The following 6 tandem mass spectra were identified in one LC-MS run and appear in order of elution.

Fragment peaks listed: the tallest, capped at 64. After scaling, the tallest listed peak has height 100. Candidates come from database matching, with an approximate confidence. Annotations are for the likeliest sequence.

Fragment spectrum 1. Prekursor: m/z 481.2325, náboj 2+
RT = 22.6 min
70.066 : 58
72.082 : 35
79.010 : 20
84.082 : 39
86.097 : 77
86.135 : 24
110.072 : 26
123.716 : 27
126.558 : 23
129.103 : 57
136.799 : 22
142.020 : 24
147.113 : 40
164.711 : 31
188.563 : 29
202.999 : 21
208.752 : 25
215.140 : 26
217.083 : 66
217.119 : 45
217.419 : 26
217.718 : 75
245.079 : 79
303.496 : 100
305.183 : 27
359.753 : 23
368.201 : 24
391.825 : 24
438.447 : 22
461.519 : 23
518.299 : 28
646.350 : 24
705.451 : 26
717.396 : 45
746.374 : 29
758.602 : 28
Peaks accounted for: 147.11 y1 +K, 305.18 y3 +AS, 518.30 y6 +AAA, 646.35 y8 +GA, 717.40 y9 +A, 245.08 b2 +DE, 129.10 y1-H2O, 217.12 y2-NH3, 217.08 a2, 84.08 Imm-K-NH3
Peptide: DEAGAAAAASK
P(correct): 0.99
Not ruled out: none
Modifications: none | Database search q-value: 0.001

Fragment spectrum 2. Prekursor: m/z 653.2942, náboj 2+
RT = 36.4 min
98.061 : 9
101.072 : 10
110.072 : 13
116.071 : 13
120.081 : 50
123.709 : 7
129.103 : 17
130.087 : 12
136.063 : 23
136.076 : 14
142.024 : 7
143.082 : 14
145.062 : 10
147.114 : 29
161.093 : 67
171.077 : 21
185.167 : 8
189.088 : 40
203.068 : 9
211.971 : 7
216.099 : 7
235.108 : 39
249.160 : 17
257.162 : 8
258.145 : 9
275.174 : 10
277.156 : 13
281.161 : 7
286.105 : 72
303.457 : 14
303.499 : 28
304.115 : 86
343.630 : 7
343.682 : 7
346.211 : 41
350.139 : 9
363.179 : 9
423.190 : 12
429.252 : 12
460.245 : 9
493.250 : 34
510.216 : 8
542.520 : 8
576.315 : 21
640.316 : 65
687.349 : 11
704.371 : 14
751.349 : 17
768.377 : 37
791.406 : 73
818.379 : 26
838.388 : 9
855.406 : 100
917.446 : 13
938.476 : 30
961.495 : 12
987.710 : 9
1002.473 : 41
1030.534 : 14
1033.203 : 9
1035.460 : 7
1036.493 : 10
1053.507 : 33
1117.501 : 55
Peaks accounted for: 147.11 y1 +K, 275.17 y2 +Q, 346.21 y3 +A, 493.25 y4 +M[Oxidation], 640.32 y5 +F, 768.38 y6 +Q, 855.41 y7 +S, 1002.47 y8 +F, 1117.50 y9 +D, 189.09 b2 +TS, 304.12 b3 +D, 129.10 y1-H2O, 130.09 y1-NH3, 257.16 y2-H2O, 258.15 y2-NH3, 429.25 y4-CH4SO, 576.32 y5-CH4SO, 751.35 y6-NH3, 791.41 y7-CH4SO, 838.39 y7-NH3, 938.48 y8-CH4SO, 1053.51 y9-CH4SO, 171.08 b2-H2O, 286.11 b3-H2O, 161.09 a2, 203.07 internal SD, 216.10 internal SQ, 235.11 internal FS, 350.14 internal SDF, 101.07 Imm-Q, 120.08 Imm-F
Peptide: TSDFSQFM[Oxidation]AQK
P(correct): 0.99
Not ruled out: none
Modifications: oxidation on M8 | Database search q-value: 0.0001

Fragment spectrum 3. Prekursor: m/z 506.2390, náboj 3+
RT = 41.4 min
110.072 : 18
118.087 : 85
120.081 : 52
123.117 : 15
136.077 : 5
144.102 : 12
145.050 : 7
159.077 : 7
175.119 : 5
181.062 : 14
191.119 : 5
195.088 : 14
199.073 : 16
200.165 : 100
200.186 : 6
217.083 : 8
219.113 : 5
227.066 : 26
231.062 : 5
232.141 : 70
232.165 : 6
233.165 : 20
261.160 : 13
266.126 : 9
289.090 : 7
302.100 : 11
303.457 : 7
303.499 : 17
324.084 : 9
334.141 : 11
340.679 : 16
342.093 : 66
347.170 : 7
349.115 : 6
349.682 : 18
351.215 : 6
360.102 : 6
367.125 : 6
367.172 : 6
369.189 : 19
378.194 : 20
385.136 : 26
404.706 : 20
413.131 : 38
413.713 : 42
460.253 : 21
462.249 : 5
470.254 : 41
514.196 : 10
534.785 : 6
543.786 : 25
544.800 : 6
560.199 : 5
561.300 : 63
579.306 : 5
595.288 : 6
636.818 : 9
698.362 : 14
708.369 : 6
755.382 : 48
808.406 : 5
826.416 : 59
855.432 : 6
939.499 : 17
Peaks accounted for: 175.12 y1 +R, 232.14 y2 +G, 347.17 y3 +D, 460.25 y4 +I, 561.30 y5 +T, 698.36 y6 +H, 349.68 y6(2+), 755.38 y7 +G, 378.19 y7(2+), 826.42 y8 +A, 413.71 y8(2+), 939.50 y9 +L, 470.25 y9(2+), 543.79 y10(2+) +F, 579.31 y11(2+) +A, 636.82 y12(2+) +D, 360.10 b3 +EDD, 340.68 y6-H2O(2+), 369.19 y7-H2O(2+), 808.41 y8-H2O, 404.71 y8-H2O(2+), 534.79 y10-H2O(2+), 227.07 b2-H2O, 342.09 b3-H2O, 413.13 b4-H2O, 560.20 b5-H2O, 217.08 a2, 191.12 internal AF-CO, 195.09 internal GH, 219.11 internal AF, 231.06 internal DD, 233.17 internal FL-CO, 261.16 internal FL, 266.13 internal AGH, 302.10 internal DDA, 334.14 internal DAF, 367.17 internal AGHT, 110.07 Imm-H, 120.08 Imm-F
Peptide: EDDAFLAGHTIDGR
P(correct): 0.99
Not ruled out: none
Modifications: none | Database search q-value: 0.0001

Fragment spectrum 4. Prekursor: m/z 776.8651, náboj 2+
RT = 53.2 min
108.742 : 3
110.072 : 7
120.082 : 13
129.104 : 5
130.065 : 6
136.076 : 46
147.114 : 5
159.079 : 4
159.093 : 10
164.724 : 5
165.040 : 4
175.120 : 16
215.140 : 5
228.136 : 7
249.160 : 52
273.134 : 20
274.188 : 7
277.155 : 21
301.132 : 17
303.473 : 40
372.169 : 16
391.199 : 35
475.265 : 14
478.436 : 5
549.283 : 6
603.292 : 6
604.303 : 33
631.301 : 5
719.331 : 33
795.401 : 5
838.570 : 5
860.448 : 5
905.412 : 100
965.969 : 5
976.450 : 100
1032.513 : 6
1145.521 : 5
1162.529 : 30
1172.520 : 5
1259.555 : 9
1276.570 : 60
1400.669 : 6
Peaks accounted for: 175.12 y1 +R, 274.19 y2 +V, 475.27 y4 +SN, 604.30 y5 +E, 719.33 y6 +D, 905.41 y7 +W, 976.45 y8 +A, 1162.53 y9 +W, 1276.57 y10 +N, 277.16 b2 +YI, 391.20 b3 +N, 1259.56 y10-NH3, 249.16 a2, 228.14 internal IN, 273.13 internal NW-CO, 301.13 internal NW, 372.17 internal NWA, 136.08 Imm-Y, 159.09 Imm-W
Peptide: YINWAWDESNVR
P(correct): 0.99
Not ruled out: none
Modifications: none | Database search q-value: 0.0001

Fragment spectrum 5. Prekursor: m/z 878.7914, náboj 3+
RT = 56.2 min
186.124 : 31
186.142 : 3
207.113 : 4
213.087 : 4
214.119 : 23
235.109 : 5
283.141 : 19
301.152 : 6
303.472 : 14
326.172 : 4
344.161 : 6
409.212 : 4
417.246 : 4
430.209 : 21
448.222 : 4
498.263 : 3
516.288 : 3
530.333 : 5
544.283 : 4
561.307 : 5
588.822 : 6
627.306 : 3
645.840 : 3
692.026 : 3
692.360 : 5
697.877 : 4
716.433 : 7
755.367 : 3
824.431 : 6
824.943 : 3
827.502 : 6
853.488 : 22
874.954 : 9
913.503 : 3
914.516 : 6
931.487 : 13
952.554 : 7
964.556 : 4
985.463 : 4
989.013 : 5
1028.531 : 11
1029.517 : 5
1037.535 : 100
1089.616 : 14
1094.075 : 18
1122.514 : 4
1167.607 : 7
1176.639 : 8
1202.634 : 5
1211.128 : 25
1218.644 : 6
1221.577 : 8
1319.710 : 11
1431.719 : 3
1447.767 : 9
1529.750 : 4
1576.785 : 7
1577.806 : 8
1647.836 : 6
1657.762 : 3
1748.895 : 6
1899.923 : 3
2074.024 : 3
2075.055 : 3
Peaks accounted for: 417.25 y3 +LER, 530.33 y4 +L, 716.43 y6 +SV, 853.49 y7 +H, 952.55 y8 +V, 1089.62 y9 +H, 1218.64 y10 +E, 1319.71 y11 +T, 1447.77 y12 +Q, 1576.79 y13 +E, 1647.84 y14 +A, 824.43 y14(2+), 1748.90 y15 +T, 874.95 y15(2+), 931.49 y16(2+) +L, 989.01 y17(2+) +D, 2074.02 y18 +P, 1037.54 y18(2+), 1094.08 y19(2+) +L, 1167.61 y20(2+) +F, 1211.13 y21(2+) +S, 214.12 b2 +NV, 301.15 b3 +S, 448.22 b4 +F, 561.31 b5 +L, 1028.53 y18-H2O(2+), 1202.63 y21-NH3(2+), 283.14 b3-H2O, 430.21 b4-H2O, 544.28 b5-NH3, 755.37 b7-H2O, 186.12 a2, 207.11 internal SF-CO, 213.09 internal PD, 235.11 internal SF, 326.17 internal LPD
Peptide: NVSFLPDLTAEQTEHVHSVLLER
P(correct): 0.99
Not ruled out: none
Modifications: none | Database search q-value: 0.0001

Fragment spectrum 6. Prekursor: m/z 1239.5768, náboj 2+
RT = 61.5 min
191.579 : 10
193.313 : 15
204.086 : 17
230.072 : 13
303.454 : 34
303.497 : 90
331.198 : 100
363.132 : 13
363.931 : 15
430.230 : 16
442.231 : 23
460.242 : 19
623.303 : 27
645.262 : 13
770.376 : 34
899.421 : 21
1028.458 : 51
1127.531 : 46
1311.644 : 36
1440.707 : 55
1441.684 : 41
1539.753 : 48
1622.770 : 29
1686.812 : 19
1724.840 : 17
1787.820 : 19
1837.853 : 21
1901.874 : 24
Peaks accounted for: 331.20 y3 +PSK, 460.24 y4 +E, 623.30 y5 +Y, 770.38 y6 +F, 899.42 y7 +E, 1028.46 y8 +E, 1127.53 y9 +V, 1311.64 y11 +AI, 1440.71 y12 +E, 1539.75 y13 +V, 1686.81 y14 +M[Oxidation], 1787.82 y15 +T, 1901.87 y16 +N, 430.23 b4, 442.23 y4-H2O, 1837.85 b16-H2O, 363.13 internal NTM[Oxidation]
Peptide: LTNTM[Oxidation]NTM[Oxidation]VEAIVEEFYEPSK
P(correct): 0.99
Not ruled out: none
Modifications: oxidation on M5 and oxidation on M8 | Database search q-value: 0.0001

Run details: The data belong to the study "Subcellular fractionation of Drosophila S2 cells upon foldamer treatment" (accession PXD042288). organism=Drosophila melanogaster. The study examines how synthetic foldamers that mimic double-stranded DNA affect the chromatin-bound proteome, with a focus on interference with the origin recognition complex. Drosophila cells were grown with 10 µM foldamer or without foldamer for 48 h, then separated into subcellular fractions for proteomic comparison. Conditions of this sample: material: cultured cells; medium: Schneider's Drosophila medium; time: 48 h. The digest was prepared with trypsin. Run on Q Exactive HF, fragmented with HCD.